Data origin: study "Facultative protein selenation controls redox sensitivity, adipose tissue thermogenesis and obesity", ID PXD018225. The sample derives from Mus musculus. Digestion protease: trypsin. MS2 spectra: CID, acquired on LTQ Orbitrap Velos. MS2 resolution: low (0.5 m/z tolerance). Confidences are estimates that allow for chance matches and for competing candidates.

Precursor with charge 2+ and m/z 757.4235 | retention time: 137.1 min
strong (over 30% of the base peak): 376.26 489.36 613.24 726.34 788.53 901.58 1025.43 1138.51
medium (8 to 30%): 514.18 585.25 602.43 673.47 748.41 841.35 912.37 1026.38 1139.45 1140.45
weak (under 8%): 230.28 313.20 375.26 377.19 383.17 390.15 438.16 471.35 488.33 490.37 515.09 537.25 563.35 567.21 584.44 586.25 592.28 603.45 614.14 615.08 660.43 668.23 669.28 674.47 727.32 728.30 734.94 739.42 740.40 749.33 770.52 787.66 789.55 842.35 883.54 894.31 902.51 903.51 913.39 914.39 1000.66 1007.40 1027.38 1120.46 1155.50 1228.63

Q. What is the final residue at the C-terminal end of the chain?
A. Lysine, K.

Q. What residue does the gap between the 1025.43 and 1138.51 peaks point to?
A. It works out to 113.08, which fits leucine or isoleucine (L/I) (residue mass 113.08).

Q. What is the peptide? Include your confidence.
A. {"C[Nethylmaleimide]GPMVLDALIK[TMT6plex]": "99%"}

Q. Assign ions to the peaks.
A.
mz,ion
1138.51,b10
376.26,y1
901.58,y6
788.53,y5
489.36,y2
1025.43,b9
726.34,b6
613.24,b5
912.37,b8
748.41,prec-H2O^2
602.43,y3
1139.45,b10+i
585.25,a5
673.47,y4
514.18,b4
841.35,b7
1026.38,b9+i
789.55,y5+i
727.32,b6+i
902.51,y6+i
377.19,y1+i
615.08,y9^2
1000.66,y7
883.54,y6-H2O
913.39,b8+i
770.52,y5-H2O
614.14,b5+i
490.37,y2+i
471.35,y2-H2O
1120.46,b10-H2O
1228.63,y9
584.44,y3-H2O
603.45,y3+i
383.17,b3
842.35,b7+i
674.47,y4+i
515.09,b4+i

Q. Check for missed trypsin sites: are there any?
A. There are none.

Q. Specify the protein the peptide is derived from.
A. Succinate dehydrogenase [ubiquinone] iron-sulfur subunit, mitochondrial (Sdhb, Q9CQA3), residues 70 to 80.

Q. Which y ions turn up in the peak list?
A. y1, y2, y3, y4, y5, y6, y7 and y9.